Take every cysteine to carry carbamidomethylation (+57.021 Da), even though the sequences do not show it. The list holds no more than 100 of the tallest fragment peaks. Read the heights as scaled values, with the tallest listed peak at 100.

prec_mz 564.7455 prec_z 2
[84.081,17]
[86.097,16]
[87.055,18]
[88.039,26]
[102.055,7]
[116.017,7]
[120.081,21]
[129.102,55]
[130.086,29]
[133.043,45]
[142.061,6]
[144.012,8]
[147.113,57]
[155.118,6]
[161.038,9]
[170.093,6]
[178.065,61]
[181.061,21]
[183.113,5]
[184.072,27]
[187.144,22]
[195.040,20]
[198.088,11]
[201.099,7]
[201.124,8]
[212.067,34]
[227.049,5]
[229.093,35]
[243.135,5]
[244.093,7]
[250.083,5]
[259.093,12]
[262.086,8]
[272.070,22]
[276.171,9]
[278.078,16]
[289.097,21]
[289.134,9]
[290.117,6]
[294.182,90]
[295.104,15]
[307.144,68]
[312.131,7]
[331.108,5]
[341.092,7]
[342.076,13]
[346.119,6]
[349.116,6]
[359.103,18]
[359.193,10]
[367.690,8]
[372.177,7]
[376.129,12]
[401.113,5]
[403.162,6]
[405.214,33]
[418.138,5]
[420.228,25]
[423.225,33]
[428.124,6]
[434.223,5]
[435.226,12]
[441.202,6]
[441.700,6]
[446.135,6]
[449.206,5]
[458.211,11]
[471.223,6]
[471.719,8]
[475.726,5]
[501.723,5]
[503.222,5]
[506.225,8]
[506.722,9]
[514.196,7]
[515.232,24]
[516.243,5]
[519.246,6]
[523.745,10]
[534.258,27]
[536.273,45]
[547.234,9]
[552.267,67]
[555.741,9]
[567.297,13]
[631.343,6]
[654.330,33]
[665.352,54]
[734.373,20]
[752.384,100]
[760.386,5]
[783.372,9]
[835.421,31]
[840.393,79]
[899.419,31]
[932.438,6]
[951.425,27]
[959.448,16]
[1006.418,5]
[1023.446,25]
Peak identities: y1+ = 147.113 | y2+ = 294.182 | y3+ = 423.225 | y4+ = 552.267 | y5+ = 665.352 | y6+ = 752.384 | y7+ = 899.419 | b2+ = 229.093 | b3+ = 376.129 | y1-H2O+ = 129.102 | y1-NH3+ = 130.086 | y2-H2O+ = 276.171 | y3-H2O+ = 405.214 | y4-H2O+ = 534.258 | y6-H2O+ = 734.373 | y6-H2O++ = 367.690 | y7-CH4SO+ = 835.421 | y7-NH3++ = 441.700 | b2-NH3+ = 212.067 | b3-CH4SO+ = 312.131 | b3-NH3+ = 359.103 | b4-NH3+ = 446.135 | a1+ = 87.055 | a2+ = 201.099 | precursor-NH3++ = 555.741 | internal NM(ox)S-H2O = 331.108 | internal NM(ox)S = 349.116 | internal LEE = 372.177 | internal LEEF = 519.246 | imm K-NH3 = 84.081 | imm L/I = 86.097 | imm E = 102.055 | imm F = 120.081
Sequence: NNM(ox)SLEEFK with an M+1 precursor (85%)
Formula: C47H74N12O18S; Calculated mass: 1126.4965 Da; Intensity explained: 47%; Observed mass: 1127.476 Da (M+1 peak)

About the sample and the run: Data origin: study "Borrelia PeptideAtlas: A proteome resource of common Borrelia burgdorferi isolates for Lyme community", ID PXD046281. This one is from Borreliella burgdorferi. Recorded for this sample: run type: fraction series; strain: B31-5A4; extract: total proteome, high pH reversed-phase fractionation; fraction: fraction 9.